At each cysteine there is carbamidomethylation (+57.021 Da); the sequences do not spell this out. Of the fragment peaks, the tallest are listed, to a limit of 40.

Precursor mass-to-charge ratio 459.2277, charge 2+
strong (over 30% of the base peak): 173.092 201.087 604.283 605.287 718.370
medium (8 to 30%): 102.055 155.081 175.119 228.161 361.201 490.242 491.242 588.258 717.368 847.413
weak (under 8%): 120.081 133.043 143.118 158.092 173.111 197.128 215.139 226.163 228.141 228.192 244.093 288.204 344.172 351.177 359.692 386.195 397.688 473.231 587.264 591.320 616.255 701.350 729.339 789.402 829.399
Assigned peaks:
175.119	y1 +R
361.201	y2 +W
490.242	y3 +E
604.283	y4 +N
717.368	y5 +I
201.087	b2 +AE
158.092	y1-NH3
344.172	y2-NH3
587.264	y4-NH3
173.092	a2
244.093	internal-NE
102.055	imm. E
Peptide: AEINEWR - firm
Chemical formula: C40H60N12O13; Monoisotopic mass: 916.4403 Da; Mass error: +0.6 ppm; Share of listed intensity explained: 46%; Bond coverage: 5 of 6; Neutral mass: 916.441 Da; Residues the ladder does not order: A1-E2

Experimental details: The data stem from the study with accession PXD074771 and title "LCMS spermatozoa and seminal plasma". Taxonomy: Equus caballus. Digest: trypsin. Recorded with HCD fragmentation (instrument: Q Exactive HF).